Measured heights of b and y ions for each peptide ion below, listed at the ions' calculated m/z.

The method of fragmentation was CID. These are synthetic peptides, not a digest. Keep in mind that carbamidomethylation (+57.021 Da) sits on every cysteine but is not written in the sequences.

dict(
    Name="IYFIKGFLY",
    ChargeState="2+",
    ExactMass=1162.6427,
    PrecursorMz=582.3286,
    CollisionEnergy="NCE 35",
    mz_values=np.array([182.081,277.155,295.165,361.715,424.223,435.250,442.234,444.255,491.792,499.255,525.787,537.307,627.350,665.402,722.424,740.434,869.492,887.503,982.576,1050.566]),
    intensity_values=np.array([0.180,0.380,0.080,0.010,0.160,0.040,0.010,0.050,0.570,0.090,0.040,0.140,0.090,0.050,0.030,0.190,0.100,1.000,0.390,0.060]),
    label=["y1","b2","y2","b6^2","b3","b7^2","y3","y7^2","b8^2","y4","y8^2","b4","y5","b5","b6","y6","b7","y7","b8","y8"]
)

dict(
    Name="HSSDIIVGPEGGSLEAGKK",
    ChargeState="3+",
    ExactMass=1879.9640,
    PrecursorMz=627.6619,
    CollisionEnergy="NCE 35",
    mz_values=np.array([202.137,225.098,270.624,275.208,312.130,323.200,327.166,332.229,366.716,376.701,395.227,403.266,405.211,423.738,427.157,453.738,488.259,518.259,532.309,536.785,540.241,546.770,565.296,575.280,614.830,618.796,645.393,653.325,671.372,675.338,727.914,732.425,739.860,752.394,775.378,785.428,789.446,803.889,809.415,828.944,846.468,867.936,872.460,975.511,1035.510,1072.563,1092.532,1129.585,1228.653]),
    intensity_values=np.array([0.020,0.050,0.010,0.010,0.010,0.020,0.030,0.030,0.020,0.030,0.040,0.150,0.060,0.120,0.050,0.020,0.030,0.070,0.090,1.000,0.240,0.030,0.790,0.030,0.270,0.220,0.050,0.520,0.040,0.010,0.110,0.070,0.030,0.500,0.030,0.040,0.140,0.030,0.360,0.290,0.320,0.020,0.350,0.070,0.030,0.210,0.010,0.220,0.040]),
    label=["y4^2","b2","b5^2","y2","b3","y6^2","b6^2","y3","y7^2","b7^2","y8^2","y4","b8^2","y9^2","b4","b9^2","y10^2","b10^2","y5","y11^2","b5","b11^2","y12^2","b12^2","y13^2","b13^2","y6","b6","y14^2","b14^2","y15^2","y7","b15^2","b7","b16^2","y16^2","y8","b17^2","b8","y17^2","y9","b18^2","y18^2","y10","b10","y11","b11","y12","y13"]
)

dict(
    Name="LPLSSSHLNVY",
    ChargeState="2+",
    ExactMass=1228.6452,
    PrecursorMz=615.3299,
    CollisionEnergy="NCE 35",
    mz_values=np.array([182.081,211.144,281.150,324.228,395.193,410.203,411.260,418.237,453.719,475.259,498.292,508.277,524.793,558.788,585.324,645.336,722.383,732.367,819.400,835.467,906.432,949.510,1019.516,1048.579,1116.568]),
    intensity_values=np.array([0.040,0.040,0.070,0.030,0.020,0.010,0.050,0.080,0.010,0.630,0.030,0.030,1.000,0.330,0.020,0.030,0.080,0.040,0.100,0.140,0.110,0.160,0.090,0.110,0.030]),
    label=["y1","b2","y2","b3","y3","y7^2","b4","b8^2","y8^2","b9^2","b5","y4","b10^2","y10^2","b6","y5","b7","y6","y7","b8","y8","b9","y9","b10","y10"]
)

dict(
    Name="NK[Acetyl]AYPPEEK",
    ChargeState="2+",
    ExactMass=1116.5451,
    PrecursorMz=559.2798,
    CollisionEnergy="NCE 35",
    mz_values=np.array([276.155,285.156,356.193,357.184,405.198,502.251,519.256,599.304,616.309,762.367,833.404,842.404,971.447]),
    intensity_values=np.array([0.040,0.580,0.320,0.040,0.010,0.180,0.560,1.000,0.020,0.450,0.850,0.050,0.030]),
    label=["y2","b2","b3","b6^2","y3","y4","b4","y5","b5","y6","y7","b7","b8"]
)

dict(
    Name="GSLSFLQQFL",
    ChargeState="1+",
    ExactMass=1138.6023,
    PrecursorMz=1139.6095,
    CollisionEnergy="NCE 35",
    mz_values=np.array([407.229,492.245,535.287,605.329,648.372,733.388,795.440,861.446,882.472,995.556,1008.515]),
    intensity_values=np.array([0.020,0.020,0.070,0.070,0.080,0.200,0.060,0.360,0.060,0.050,1.000]),
    label=["y3","b5","y4","b6","y5","b7","y6","b8","y7","y8","b9"]
)

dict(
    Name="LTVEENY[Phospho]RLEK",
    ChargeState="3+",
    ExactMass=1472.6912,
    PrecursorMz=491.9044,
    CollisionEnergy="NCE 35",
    mz_values=np.array([215.139,516.232,572.293,580.753,630.287,664.300,680.811,686.336]),
    intensity_values=np.array([0.080,0.020,0.030,0.090,1.000,0.010,0.220,0.200]),
    label=["b2","y7^2","b5","y8^2","y9^2","b10^2","y10^2","b6"]
)

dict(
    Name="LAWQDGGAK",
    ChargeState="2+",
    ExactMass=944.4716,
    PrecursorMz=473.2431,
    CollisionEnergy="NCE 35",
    mz_values=np.array([147.113,185.128,275.171,332.193,371.208,381.182,416.701,447.220,499.266,575.278,614.293,671.315,761.358,799.373,832.395]),
    intensity_values=np.array([0.010,0.190,0.030,0.070,0.090,1.000,0.070,0.130,0.040,0.220,0.050,0.010,0.770,0.030,0.110]),
    label=["y1","b2","y3","y4","b3","y7^2","y8^2","y5","b4","y6","b5","b6","y7","b8","y8"]
)

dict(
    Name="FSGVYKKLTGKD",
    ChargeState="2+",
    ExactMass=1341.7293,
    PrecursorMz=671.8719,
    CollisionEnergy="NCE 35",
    mz_values=np.array([235.108,262.140,292.129,319.161,391.198,420.209,526.311,533.293,541.306,554.261,598.338,605.353,661.388,789.483,810.451,923.535,952.546,1024.583,1081.604,1108.636]),
    intensity_values=np.array([0.020,0.020,0.030,0.020,0.040,0.030,0.050,0.030,0.020,0.120,0.110,1.000,0.020,0.060,0.030,0.040,0.130,0.040,0.020,0.020]),
    label=["b2","y2","b3","y3","b4","y4","y9^2","y5","b10^2","b5","y11^2","b11^2","y6","y7","b7","b8","y8","b9","b10","y10"]
)

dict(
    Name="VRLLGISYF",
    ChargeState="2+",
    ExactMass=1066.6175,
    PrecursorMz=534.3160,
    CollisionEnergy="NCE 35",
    mz_values=np.array([166.086,256.177,329.150,369.261,370.245,416.182,451.777,482.345,484.782,539.366,586.287,652.450,699.371,739.482,812.455,902.546]),
    intensity_values=np.array([0.110,0.040,0.200,0.070,0.020,0.360,0.190,0.150,0.040,0.010,0.070,1.000,0.020,0.300,0.050,0.520]),
    label=["y1","b2","y2","b3","b7^2","y3","b8^2","b4","y8^2","b5","y5","b6","y6","b7","y7","b8"]
)

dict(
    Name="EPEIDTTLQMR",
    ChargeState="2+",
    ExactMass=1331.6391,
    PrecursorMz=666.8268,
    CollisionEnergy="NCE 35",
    mz_values=np.array([227.103,306.159,434.218,469.229,489.258,547.302,553.779,584.256,602.306,648.350,685.304,749.397,786.352,864.424,899.436,977.508,1027.494,1106.551]),
    intensity_values=np.array([0.030,0.290,0.570,0.020,0.030,0.320,0.280,0.010,0.040,0.920,0.020,0.420,0.020,1.000,0.020,0.130,0.010,0.150]),
    label=["b2","y2","y3","b4","y8^2","y4","y9^2","b5","y10^2","y5","b6","y6","b7","y7","b8","y8","b9","y9"]
)

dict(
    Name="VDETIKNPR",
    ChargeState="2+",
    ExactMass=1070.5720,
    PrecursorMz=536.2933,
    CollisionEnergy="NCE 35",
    mz_values=np.array([175.119,215.103,257.658,272.172,314.200,344.145,364.724,386.215,400.711,429.246,445.193,449.237,486.759,514.310,558.277,627.394,686.372,728.441,800.415,857.484,972.511]),
    intensity_values=np.array([0.030,0.120,0.020,0.220,0.010,0.060,0.170,0.400,0.020,1.000,0.130,0.020,0.360,0.610,0.070,0.220,0.040,0.210,0.070,0.110,0.020]),
    label=["y1","b2","y4^2","y2","y5^2","b3","y6^2","y3","b7^2","y7^2","b4","b8^2","y8^2","y4","b5","y5","b6","y6","b7","y7","y8"]
)

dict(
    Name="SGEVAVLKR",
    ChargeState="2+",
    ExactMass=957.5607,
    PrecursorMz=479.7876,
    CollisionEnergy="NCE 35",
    mz_values=np.array([145.061,175.119,258.187,274.103,293.705,303.214,343.240,373.172,407.761,416.298,436.272,444.209,515.366,543.277,586.404,656.361,685.472,814.515]),
    intensity_values=np.array([0.060,0.110,0.020,0.360,0.040,0.120,0.260,0.120,0.170,0.380,0.160,0.130,0.500,0.080,1.000,0.050,0.360,0.040]),
    label=["b2","y1","y4^2","b3","y5^2","y2","y6^2","b4","y7^2","y3","y8^2","b5","y4","b6","y5","b7","y6","y7"]
)

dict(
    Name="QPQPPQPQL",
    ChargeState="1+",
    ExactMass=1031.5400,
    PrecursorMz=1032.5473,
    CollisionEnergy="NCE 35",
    mz_values=np.array([357.213,451.230,548.283,582.325,676.341,679.377,807.436,901.453]),
    intensity_values=np.array([0.070,0.060,0.220,0.040,0.060,1.000,0.060,0.020]),
    label=["y3","b4","b5","y5","b6","y6","y7","b8"]
)